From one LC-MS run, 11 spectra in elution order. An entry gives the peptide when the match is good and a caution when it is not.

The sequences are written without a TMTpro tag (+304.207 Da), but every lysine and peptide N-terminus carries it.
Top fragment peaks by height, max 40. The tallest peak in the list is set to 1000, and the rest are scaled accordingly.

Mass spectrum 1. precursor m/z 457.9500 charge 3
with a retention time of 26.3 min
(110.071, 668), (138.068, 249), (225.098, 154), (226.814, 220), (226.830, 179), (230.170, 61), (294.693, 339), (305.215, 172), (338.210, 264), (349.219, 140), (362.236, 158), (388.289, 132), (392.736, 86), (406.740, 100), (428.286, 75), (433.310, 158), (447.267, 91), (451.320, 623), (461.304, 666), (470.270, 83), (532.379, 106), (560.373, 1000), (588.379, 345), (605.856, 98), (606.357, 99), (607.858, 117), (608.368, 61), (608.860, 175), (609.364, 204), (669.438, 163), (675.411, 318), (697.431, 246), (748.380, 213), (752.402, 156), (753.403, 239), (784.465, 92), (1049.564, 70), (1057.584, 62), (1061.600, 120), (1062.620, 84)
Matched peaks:
y1: 451.320
y2: 588.379
y2 2+: 294.693
y3: 675.411
y3 2+: 338.210
y4 2+: 406.740
b1: 362.236
b2: 461.304
b3: 560.373
b4: 697.431
b4 2+: 349.219
b5: 784.465
b5 2+: 392.736
y5-H2O 2+: 447.267
a2: 433.310
a3: 532.379
a4: 669.438
int(HS): 225.098
immonium H: 110.071
whole tag: 305.215
Suggested sequence: GVVHSHK [confident, 99%]

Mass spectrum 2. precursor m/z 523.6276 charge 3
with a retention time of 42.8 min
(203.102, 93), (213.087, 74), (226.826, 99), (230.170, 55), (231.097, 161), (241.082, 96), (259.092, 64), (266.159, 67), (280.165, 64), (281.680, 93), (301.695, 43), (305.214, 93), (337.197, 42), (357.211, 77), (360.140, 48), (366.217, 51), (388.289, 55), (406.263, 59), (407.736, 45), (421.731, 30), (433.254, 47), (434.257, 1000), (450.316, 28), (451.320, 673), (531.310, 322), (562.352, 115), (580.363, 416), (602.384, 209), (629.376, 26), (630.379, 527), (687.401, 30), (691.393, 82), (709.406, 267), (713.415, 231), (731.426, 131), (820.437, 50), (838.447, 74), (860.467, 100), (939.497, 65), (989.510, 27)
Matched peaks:
y1: 451.320
y2: 580.363
y3: 709.406
y4: 838.447
y5: 939.497
b1: 434.257
b2: 531.310
b3: 630.379
b4: 731.426
b5: 860.467
b6: 989.510
y2-H2O: 562.352
y2-H2O 2+: 281.680
y3-H2O: 691.393
y4-H2O: 820.437
b4-H2O: 713.415
a1: 406.263
a3: 602.384
int(TE-CO): 203.102
int(TE-H2O): 213.087
int(TE): 231.097
int(EE-H2O): 241.082
int(EE): 259.092
int(TEE): 360.140
whole tag: 305.214
Suggested sequence: EPVTEEEK [confident, 99%]

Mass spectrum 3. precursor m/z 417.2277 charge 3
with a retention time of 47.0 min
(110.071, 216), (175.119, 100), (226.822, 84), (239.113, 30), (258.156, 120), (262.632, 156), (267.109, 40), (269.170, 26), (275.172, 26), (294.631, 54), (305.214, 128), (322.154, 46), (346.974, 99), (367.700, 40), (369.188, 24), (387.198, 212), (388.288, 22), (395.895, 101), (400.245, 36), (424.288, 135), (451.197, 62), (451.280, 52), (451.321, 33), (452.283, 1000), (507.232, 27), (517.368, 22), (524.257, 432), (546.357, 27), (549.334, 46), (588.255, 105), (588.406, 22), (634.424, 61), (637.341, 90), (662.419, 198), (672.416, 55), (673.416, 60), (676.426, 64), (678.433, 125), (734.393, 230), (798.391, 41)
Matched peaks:
y1: 175.119
y2: 322.154
y3: 451.197
y4: 588.255
y4 2+: 294.631
y6: 798.391
b1: 452.283
b2: 549.334
b3: 662.419
b4 2+: 400.245
y2-CH4SO: 258.156
y3-CH4SO: 387.198
y4-CH4SO: 524.257
y4-CH4SO 2+: 262.632
y5-CH4SO: 637.341
y6-CH4SO: 734.393
a1: 424.288
a3: 634.424
parent-CH4SO 3+: 395.895
int(HE-CO): 239.113
int(HE): 267.109
immonium H: 110.071
whole tag: 305.214
Suggested sequence: FPLHEM(ox)R [confident, 99%]

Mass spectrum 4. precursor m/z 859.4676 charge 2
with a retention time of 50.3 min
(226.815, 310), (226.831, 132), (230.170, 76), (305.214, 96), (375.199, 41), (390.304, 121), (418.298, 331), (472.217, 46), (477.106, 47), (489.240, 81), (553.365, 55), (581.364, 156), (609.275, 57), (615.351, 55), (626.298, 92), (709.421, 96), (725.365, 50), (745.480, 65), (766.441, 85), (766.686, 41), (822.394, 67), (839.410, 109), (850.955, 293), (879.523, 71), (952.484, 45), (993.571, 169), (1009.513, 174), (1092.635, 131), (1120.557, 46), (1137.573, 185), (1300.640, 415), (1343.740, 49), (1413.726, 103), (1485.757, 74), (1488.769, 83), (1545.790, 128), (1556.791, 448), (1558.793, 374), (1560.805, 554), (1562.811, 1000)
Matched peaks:
y3: 375.199
y4: 489.240
y5: 626.298
y6: 725.365
y7: 839.410
y8: 952.484
y9: 1009.513
y10: 1137.573
y11: 1300.640
b1: 418.298
b2: 581.364
b3: 709.421
b4: 766.441
b5: 879.523
b6: 993.571
b7: 1092.635
b8 2+: 615.351
b9: 1343.740
y4-NH3: 472.217
y5-NH3: 609.275
y7-NH3: 822.394
y10-NH3: 1120.557
a1: 390.304
a2: 553.365
parent-NH3 2+: 850.955
whole tag: 305.214
Suggested sequence: LYQGINVHNAER [confident, 99%]

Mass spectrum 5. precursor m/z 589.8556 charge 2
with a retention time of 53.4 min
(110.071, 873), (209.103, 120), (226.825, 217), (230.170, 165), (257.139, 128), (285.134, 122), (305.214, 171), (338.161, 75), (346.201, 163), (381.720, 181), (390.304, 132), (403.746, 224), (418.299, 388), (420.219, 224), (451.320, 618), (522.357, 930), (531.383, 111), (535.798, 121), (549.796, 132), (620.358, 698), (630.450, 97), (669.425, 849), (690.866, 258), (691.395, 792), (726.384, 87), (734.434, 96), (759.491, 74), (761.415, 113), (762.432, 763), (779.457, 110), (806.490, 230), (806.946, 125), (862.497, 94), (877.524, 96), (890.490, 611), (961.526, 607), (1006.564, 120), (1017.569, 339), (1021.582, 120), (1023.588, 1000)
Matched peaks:
y4: 420.219
y7: 761.415
b1: 418.299
b2: 531.383
b3: 630.450
b4: 759.491
a1: 390.304
whole tag: 305.214
Suggested sequence: ILVEGTSR [fairly confident, 90%]
Likely also present: ISDAAQAHFAK, 3+, precursor 589.67. Ions: y1 451.320, y2 522.357, b3 620.358, y3 669.425, b4 691.395, b5 762.432, y5 877.524, b6 890.490, b7 961.526

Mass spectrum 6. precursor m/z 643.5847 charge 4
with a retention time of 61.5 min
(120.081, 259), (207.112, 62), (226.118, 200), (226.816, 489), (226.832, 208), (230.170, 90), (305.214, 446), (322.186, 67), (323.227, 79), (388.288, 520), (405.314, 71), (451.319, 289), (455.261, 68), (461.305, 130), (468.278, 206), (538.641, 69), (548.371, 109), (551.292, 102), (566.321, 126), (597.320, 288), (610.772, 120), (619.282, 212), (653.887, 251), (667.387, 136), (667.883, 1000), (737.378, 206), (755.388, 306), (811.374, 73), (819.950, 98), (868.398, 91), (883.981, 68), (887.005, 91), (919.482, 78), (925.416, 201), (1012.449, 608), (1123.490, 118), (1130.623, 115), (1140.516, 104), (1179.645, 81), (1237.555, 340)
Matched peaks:
y2: 322.186
y4: 551.292
y6: 811.374
y7: 868.398
y8: 925.416
y9: 1012.449
y10: 1140.516
y11: 1237.555
y11 2+: 619.282
b1: 468.278
b2: 597.320
b4: 755.388
b6 2+: 667.883
y10-NH3: 1123.490
y11-NH3 2+: 610.772
b4-H2O: 737.378
int(PQ): 226.118
immonium F: 120.081
whole tag: 305.214
Suggested sequence: YEASFKPQSGGMEQTFR [confident, 99%]

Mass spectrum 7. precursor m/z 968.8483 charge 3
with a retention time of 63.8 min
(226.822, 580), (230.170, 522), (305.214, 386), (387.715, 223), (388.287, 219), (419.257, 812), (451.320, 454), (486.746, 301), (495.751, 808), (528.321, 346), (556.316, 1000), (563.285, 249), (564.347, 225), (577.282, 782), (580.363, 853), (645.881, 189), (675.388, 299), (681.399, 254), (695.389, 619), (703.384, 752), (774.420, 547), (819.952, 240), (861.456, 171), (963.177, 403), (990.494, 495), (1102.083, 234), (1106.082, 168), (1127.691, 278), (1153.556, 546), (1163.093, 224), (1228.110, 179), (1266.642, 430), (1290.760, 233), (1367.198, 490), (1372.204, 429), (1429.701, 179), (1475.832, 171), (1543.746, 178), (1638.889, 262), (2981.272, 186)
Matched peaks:
y1: 451.320
y2: 580.363
y3: 695.389
y4: 1127.691
y4 2+: 564.347
y5: 1290.760
y5 2+: 645.881
y6 2+: 681.399
y7: 1475.832
y8: 1638.889
y8 2+: 819.952
b1: 419.257
b2: 556.316
b3: 703.384
b4: 774.420
b4 2+: 387.715
b5: 861.456
b6: 990.494
b6 2+: 495.751
b7: 1153.556
b7 2+: 577.282
b8: 1266.642
b9: 1429.701
b10: 1543.746
b14 2+: 1163.093
b6-H2O 2+: 486.746
a2: 528.321
a3: 675.388
parent-NH3 3+: 963.177
whole tag: 305.214
Suggested sequence: NHFASEYIYNAYKDEK [confident, 99%]

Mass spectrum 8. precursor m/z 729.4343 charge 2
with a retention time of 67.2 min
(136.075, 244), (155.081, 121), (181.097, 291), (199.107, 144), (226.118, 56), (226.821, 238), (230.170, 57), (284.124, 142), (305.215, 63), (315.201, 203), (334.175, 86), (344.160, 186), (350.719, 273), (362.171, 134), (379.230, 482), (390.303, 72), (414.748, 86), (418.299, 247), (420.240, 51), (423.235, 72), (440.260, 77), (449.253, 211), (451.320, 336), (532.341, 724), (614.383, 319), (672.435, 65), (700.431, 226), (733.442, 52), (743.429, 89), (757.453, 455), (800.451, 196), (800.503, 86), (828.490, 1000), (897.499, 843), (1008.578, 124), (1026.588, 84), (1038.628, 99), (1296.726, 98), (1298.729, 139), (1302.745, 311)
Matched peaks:
y4: 440.260
y10: 1038.628
b1: 420.240
b4: 733.442
y4-NH3: 423.235
whole tag: 305.215
Suggested sequence: DLSIIATPPAR [fairly confident, 90%]
Likely also present: INPAGAPTYVPGEYK, 3+, precursor 729.08. Ions: y1 451.320, b2 532.341, y2 614.383, b4 700.431, y3 743.429, b5 757.453, y4 800.451, b6 828.490, y5 897.499, b8 1026.588

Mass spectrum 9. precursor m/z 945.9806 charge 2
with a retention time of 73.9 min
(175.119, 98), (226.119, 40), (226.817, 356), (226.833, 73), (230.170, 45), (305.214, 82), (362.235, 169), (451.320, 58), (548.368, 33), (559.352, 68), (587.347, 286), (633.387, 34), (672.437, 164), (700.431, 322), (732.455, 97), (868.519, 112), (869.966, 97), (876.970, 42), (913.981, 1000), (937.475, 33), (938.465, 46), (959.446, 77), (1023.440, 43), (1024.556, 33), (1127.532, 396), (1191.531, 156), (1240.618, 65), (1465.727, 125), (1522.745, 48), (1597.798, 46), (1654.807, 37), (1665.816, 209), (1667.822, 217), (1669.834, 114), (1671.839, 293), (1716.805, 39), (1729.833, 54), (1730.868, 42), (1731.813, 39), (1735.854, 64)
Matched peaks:
y1: 175.119
y8: 1023.440
y10: 1191.531
b1: 362.235
b3: 587.347
b4: 700.431
b6: 868.519
y8-CH4SO: 959.446
y10-CH4SO: 1127.532
y11-CH4SO: 1240.618
y13-CH4SO: 1465.727
a3: 559.352
a4: 672.437
parent-CH4SO 2+: 913.981
parent-NH3 2+: 937.475
whole tag: 305.214
Suggested sequence: GPQLPAPNMLMM(ox)DR [tentative, 40%]; alternatively GPQLPAPNMLM(ox)MDR [doubtful, 25%]; alternatively GPQLPAPNM(ox)LMMDR [doubtful, 25%]

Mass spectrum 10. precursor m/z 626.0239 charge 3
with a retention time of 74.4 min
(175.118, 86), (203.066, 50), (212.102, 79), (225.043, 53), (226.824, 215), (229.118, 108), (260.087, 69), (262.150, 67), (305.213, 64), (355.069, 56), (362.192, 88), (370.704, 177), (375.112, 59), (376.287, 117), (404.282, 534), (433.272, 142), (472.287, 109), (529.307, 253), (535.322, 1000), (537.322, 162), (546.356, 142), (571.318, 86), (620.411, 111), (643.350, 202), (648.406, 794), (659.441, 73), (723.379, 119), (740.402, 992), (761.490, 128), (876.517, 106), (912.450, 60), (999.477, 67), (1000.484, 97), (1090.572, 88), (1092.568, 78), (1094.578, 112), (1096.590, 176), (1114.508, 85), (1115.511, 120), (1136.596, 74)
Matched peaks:
y1: 175.118
b1: 433.272
b2: 546.356
b3: 659.441
whole tag: 305.213
Suggested sequence: QILPEANSQIVGFR [fairly confident, 90%]
Likely also present: VMILDSGDPNGPLSR, 3+, precursor 625.67. Ions: y2 262.150, y4 472.287, y5 529.307, b2 535.322, y6 643.350, b3 648.406, y7 740.402, b4 761.490, b5 876.517, y9 912.450, y11 1114.508

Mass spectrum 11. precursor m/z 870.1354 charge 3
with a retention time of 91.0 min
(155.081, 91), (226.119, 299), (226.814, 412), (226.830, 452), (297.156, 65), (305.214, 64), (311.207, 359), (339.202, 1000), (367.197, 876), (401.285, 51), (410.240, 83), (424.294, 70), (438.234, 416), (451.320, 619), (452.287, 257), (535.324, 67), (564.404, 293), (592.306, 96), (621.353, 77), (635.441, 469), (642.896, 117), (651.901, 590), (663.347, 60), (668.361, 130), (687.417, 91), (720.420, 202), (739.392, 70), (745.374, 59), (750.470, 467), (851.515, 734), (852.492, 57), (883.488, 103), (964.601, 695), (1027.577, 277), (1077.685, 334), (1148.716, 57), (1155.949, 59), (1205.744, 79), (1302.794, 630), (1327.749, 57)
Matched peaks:
y3: 401.285
y9: 1027.577
b3: 621.353
b4: 720.420
b5: 883.488
whole tag: 305.214
Suggested sequence: STQVYGQDVWLPAETLDLIR [fairly confident, 90%]

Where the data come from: Cleavage enzyme: trypsin. Measured on Orbitrap Fusion Lumos.